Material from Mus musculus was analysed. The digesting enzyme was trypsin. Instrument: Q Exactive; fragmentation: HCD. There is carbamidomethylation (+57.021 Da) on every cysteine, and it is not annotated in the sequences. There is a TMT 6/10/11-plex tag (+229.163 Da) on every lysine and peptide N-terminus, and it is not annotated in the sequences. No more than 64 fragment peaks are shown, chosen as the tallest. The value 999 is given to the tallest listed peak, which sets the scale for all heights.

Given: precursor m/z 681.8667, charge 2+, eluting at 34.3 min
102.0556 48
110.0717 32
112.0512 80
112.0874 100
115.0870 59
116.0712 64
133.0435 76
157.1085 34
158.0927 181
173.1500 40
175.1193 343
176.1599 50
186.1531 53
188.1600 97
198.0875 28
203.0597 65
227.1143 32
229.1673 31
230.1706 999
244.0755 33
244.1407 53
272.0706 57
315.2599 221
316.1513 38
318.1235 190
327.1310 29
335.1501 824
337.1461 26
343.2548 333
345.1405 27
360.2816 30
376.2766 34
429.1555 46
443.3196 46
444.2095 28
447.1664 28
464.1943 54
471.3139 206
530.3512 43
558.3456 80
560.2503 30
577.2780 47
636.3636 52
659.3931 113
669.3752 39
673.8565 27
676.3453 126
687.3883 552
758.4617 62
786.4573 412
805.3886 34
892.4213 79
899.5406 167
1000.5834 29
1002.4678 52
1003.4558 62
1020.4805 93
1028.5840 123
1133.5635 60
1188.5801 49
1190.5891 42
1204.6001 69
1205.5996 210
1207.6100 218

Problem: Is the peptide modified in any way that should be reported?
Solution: No reportable modification.

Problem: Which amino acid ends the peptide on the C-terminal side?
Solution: R = arginine.

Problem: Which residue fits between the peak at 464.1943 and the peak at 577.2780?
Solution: The gap comes to 113.0837. The residue that fits is leucine or isoleucine (L/I), residue mass 113.0841.

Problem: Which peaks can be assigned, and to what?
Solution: [(175.1193, "y1+ +R"), (335.1501, "y2+ +C"), (464.1943, "y3+ +E"), (577.2780, "y4+ +I"), (676.3453, "y5+ +V"), (805.3886, "y6+ +E"), (892.4213, "y7+ +S"), (1020.4805, "y8+ +Q"), (343.2548, "b1+ +L"), (471.3139, "b2+ +Q"), (558.3456, "b3+ +S"), (687.3883, "b4+ +E"), (786.4573, "b5+ +V"), (899.5406, "b6+ +I"), (1028.5840, "b7+ +E"), (157.1085, "y1-H2O+"), (158.0927, "y1-NH3+"), (318.1235, "y2-NH3+"), (447.1664, "y3-NH3+"), (560.2503, "y4-NH3+"), (1002.4678, "y8-H2O+"), (1003.4558, "y8-NH3+"), (669.3752, "b4-H2O+"), (315.2599, "a1+"), (443.3196, "a2+"), (530.3512, "a3+"), (659.3931, "a4+"), (758.4617, "a5+"), (1000.5834, "a7+"), (316.1513, "internal SEV"), (327.1310, "internal QSE-H2O"), (345.1405, "internal QSE"), (444.2095, "internal QSEV"), (102.0556, "imm E"), (112.0874, "imm R-NH3"), (133.0435, "imm C(cam)"), (230.1706, "cleaved tag")]

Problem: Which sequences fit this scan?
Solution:
  LQSEVIECR (0.99)

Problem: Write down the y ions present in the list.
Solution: y1, y2, y3, y4, y5, y6, y7 and y8.

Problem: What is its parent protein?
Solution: Titin (Ttn, A2ASS6), residues 31707 to 31715.